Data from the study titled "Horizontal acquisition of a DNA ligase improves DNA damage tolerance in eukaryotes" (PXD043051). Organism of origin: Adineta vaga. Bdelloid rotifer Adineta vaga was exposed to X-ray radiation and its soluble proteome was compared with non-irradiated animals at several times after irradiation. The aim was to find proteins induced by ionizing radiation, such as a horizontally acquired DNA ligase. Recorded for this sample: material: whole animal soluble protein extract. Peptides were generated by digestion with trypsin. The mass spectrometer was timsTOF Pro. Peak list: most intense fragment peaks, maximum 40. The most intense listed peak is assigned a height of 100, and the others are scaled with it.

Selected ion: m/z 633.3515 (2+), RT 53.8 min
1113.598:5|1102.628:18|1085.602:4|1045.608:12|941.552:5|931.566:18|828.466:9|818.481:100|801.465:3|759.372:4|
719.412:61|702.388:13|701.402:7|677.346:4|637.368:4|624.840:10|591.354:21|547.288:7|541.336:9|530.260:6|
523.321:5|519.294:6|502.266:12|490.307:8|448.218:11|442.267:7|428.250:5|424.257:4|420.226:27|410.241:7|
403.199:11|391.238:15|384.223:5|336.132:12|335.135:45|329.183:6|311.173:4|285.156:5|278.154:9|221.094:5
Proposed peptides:
1. YGNIVQTVIMK, 99%
Elemental formula: C57H96N14O16S
Calculated monoisotopic mass: 1264.6849 Da
Observed mass: 1264.688 Da
Stretches of unproven order: M10-K11
Annotation: {"818.481": "y7", "719.412": "y6", "335.135": "b3", "420.226": "a4", "591.354": "y5", "1102.628": "y10", "931.566": "y8", "391.238": "y3", "702.388": "y6-NH3", "1045.608": "y9", "448.218": "b4", "624.840": "precursor-NH3++", "278.154": "y2", "490.307": "y4", "701.402": "y6-H2O", "547.288": "b5", "442.267": "internal IVQT", "530.260": "b5-NH3", "329.183": "internal VQT", "519.294": "a5", "428.250": "internal VQTV", "285.156": "internal GNI", "384.223": "internal GNIV", "221.094": "b2", "1085.602": "y10-NH3", "759.372": "b7-NH3", "311.173": "internal VQT-H2O"}